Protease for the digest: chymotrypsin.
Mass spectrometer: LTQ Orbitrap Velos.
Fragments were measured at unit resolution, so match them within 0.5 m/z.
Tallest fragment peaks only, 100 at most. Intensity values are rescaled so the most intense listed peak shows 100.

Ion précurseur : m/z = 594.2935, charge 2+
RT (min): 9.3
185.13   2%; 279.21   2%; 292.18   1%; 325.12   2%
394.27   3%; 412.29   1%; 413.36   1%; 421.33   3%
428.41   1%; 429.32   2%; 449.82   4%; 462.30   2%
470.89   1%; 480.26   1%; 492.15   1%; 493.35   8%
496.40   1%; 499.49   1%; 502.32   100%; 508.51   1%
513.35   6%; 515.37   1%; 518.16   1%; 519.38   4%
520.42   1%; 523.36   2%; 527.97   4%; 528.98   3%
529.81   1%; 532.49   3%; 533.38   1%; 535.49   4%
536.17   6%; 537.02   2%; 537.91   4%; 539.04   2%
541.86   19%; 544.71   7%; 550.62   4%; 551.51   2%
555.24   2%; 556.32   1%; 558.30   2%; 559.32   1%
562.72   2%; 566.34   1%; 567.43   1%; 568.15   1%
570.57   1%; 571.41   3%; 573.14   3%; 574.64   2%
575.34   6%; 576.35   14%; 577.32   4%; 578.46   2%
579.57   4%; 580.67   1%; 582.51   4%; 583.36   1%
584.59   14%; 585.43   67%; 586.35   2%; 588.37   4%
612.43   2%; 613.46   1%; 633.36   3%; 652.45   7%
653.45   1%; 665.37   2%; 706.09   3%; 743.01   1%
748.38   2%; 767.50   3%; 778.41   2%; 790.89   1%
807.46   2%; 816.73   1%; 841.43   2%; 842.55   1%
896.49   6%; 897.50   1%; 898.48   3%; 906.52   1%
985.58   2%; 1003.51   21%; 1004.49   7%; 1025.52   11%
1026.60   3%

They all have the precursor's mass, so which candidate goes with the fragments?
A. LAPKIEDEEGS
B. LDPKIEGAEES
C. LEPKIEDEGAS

A, i.e. LAPKIEDEEGS. Matches among the b and y ions: 17 for A, 6 for B and 3 for C.

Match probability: 0.99
Annotation:
y9++ 502.32
p-H2O++ 585.43
y9 1003.51
b10++ 541.86
b9 1025.52
y9-H2O++ 493.35
b6 652.45
y9 isotope 1004.49
y5 536.17
b8 896.49
y10++ 537.91
b9 isotope 1026.60
b7 767.50
y5 isotope 537.02
b5 523.36
b6 isotope 653.45
b8 isotope 897.50